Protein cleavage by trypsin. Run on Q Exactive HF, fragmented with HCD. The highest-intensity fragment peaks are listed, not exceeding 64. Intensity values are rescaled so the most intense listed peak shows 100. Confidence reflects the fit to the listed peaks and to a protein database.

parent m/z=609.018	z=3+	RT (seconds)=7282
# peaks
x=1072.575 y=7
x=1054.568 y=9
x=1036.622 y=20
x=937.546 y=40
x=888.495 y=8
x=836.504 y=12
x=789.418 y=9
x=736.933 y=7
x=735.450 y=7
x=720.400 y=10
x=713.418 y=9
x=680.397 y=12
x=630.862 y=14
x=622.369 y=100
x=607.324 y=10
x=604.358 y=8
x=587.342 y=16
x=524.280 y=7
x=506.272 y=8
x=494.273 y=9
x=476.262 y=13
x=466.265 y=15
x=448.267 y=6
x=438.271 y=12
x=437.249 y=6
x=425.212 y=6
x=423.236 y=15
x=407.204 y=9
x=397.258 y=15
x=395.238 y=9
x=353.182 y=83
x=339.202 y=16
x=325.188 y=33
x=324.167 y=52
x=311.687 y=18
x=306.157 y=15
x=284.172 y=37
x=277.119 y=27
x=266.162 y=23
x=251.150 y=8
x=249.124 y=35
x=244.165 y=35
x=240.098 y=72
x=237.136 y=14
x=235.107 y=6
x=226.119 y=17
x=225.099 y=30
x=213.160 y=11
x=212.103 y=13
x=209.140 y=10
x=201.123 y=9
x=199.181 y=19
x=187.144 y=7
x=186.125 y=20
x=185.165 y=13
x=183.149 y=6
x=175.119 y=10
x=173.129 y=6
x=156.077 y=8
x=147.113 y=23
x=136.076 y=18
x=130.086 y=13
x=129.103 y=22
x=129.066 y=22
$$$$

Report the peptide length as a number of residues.
Length: 16 residues.

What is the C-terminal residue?
K, lysine.

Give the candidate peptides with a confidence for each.
(-17.03)-QQLIVSHVTTIPQIHK, 0.99

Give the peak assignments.
147.11 = y1, 284.17 = y2, 397.26 = y3, 622.37 = y5, 311.69 = y5(2+), 735.45 = y6, 836.50 = y7, 937.55 = y8, 1036.62 = y9, 587.34 = y10(2+), 630.86 = y11(2+), 680.40 = y12(2+), 736.93 = y13(2+), 240.10 = b2, 353.18 = b3, 466.27 = b4, 789.42 = b7, 888.50 = b8, 129.10 = y1-H2O, 130.09 = y1-NH3, 266.16 = y2-H2O, 1072.58 = b10-H2O, 212.10 = a2, 325.19 = a3, 438.27 = a4, 173.13 = internal-VT-CO, 185.17 = internal-IV-CO, 201.12 = internal-VT, 209.14 = internal-HV-CO, 213.16 = internal-IV, 225.10 = internal-SH, 226.12 = internal-PQ, 237.14 = internal-HV, 251.15 = internal-IH, 306.16 = internal-VSH-H2O, 324.17 = internal-VSH, 339.20 = internal-IPQ, 423.24 = internal-VSHV, 425.21 = internal-SHVT, 437.25 = internal-IVSH, 476.26 = internal-PQIH

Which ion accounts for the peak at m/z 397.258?
m/z 397.258 is y3: the last 3 residues (IHK), charge 1+.

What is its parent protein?
Late endosomal/lysosomal adaptor and MAPK and MTOR activator 5 (lmtr-3, Q8WQG5, Caenorhabditis elegans), residues 46 to 61.